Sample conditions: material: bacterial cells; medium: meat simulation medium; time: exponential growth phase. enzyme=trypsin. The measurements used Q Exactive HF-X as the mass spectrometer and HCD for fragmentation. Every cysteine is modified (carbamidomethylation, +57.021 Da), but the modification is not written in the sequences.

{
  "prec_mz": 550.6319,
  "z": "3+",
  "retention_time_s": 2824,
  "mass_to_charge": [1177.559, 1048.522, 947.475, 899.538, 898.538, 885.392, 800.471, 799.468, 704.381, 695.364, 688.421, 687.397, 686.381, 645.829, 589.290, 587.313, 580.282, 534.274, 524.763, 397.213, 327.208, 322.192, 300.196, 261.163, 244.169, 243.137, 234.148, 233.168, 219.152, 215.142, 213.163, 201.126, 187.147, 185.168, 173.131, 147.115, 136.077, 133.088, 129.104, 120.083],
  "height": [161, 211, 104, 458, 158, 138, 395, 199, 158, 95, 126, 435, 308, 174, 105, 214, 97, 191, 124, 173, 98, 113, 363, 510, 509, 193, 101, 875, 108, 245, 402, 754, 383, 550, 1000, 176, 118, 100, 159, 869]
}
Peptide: LFVLETDQGIHYSK
Confidence: 99%
Modified residues: none
Elemental formula: C76H116N18O23
Calculated mass: 1648.8461 Da
Intensity explained: 38%
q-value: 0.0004
Protein match: Ferredoxin--NADP reductase (CKN69_05300, A0A5F0N132)
Residues whose order the peaks leave open: L1-F2, D7-Q8, G9-I10
Explained peaks: 147.115 (y1), 234.148 (y2), 397.213 (y3), 534.274 (y4), 704.381 (y6), 947.475 (y8), 1048.522 (y9), 524.763 (y9++), 1177.559 (y10), 589.290 (y10++), 645.829 (y11++), 695.364 (y12++), 261.163 (b2), 129.104 (y1-H2O), 580.282 (y10-H2O++), 233.168 (a2), 120.083 (immonium F), 136.077 (immonium Y)
Likely co-fragmented peptide: SIVLVVEDPK [z=2] - 201.126 (b2), 244.169 (y2), 300.196 (b3), 587.313 (y5), 686.381 (y6), 799.468 (y7), 898.538 (y8)